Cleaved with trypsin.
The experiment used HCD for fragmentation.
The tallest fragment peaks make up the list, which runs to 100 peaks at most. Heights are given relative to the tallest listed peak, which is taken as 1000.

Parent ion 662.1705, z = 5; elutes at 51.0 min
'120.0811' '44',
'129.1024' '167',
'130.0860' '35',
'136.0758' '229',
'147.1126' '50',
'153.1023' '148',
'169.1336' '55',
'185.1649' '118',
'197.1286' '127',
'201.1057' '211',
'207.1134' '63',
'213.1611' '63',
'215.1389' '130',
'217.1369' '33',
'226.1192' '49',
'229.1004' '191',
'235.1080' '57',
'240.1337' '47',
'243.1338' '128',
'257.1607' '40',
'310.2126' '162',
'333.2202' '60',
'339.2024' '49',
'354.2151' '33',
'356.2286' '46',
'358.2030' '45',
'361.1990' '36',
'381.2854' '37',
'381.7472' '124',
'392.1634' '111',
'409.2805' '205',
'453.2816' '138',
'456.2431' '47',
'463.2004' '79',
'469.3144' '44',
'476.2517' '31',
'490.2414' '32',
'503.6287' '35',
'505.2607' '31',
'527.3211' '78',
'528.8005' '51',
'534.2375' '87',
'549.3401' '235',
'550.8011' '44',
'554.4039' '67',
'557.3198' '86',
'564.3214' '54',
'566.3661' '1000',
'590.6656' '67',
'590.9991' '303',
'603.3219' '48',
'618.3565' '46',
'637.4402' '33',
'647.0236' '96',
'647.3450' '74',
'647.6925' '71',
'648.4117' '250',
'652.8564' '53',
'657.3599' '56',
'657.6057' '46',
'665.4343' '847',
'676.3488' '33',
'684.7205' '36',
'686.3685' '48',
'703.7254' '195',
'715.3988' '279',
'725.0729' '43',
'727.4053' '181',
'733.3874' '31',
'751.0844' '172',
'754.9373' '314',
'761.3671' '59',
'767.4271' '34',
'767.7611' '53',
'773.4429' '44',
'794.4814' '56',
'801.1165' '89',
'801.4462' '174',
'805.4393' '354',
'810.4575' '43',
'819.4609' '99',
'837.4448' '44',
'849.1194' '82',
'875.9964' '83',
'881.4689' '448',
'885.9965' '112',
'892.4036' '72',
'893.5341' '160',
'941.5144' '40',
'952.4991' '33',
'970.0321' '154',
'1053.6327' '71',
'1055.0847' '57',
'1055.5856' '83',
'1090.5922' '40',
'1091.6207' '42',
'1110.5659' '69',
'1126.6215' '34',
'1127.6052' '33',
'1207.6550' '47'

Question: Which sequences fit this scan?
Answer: KQPVIVPMYAAGLGMLEPTKEPLKPLSAAEK (99%)

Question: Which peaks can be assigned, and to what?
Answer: 147.1126 y1, 505.2607 y5, 715.3988 y7, 358.2030 y7++, 1053.6327 y10, 527.3211 y10++, 754.9373 y14++, 503.6287 y14+++, 819.4609 y15++, 875.9964 y16++, 941.5144 y17++, 970.0321 y18++, 647.0236 y18+++, 684.7205 y19+++, 1055.0847 y20++, 703.7254 y20+++, 727.4053 y21+++, 751.0844 y22+++, 1207.6550 y23++, 805.4393 y23+++, 849.1194 y24+++, 881.4689 y25+++, 257.1607 b2, 354.2151 b3, 453.2816 b4, 566.3661 b5, 665.4343 b6, 333.2202 b6++, 381.7472 b7++, 893.5341 b8, 528.8005 b9++, 564.3214 b10++, 1127.6052 b21++, 129.1024 y1-H2O, 130.0860 y1-NH3, 201.1057 y4-NH3++, 810.4575 y15-H2O++, 240.1337 b2-NH3, 120.0811 b2-H2O++, 549.3401 b5-NH3, 648.4117 b6-NH3, 637.4402 a6, 169.1336 int(PV-CO), 185.1649 int(VI-CO), 197.1286 int(PV), 207.1134 int(YA-CO), 213.1611 int(VI), 215.1389 int(LE-CO), 226.1192 int(QP), 229.1004 int(PM), 235.1080 int(YA), 243.1338 int(LE), 310.2126 int(PVI), 392.1634 int(PMY), 409.2805 int(PVIV), 456.2431 int(EPTK), 463.2004 int(PMYA), 534.2375 int(PMYAA), 136.0758 immonium Y, 1055.5856 y20++ isotope

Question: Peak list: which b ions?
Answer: b2, b3, b4, b5, b6, b7, b8, b9, b10 and b21.

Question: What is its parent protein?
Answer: Aftiphilin (AFTPH, Q6ULP2), residues 745 to 775.

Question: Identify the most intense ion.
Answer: It is b5 at m/z 566.3661: the first 5 residues (KQPVI), charge 1+.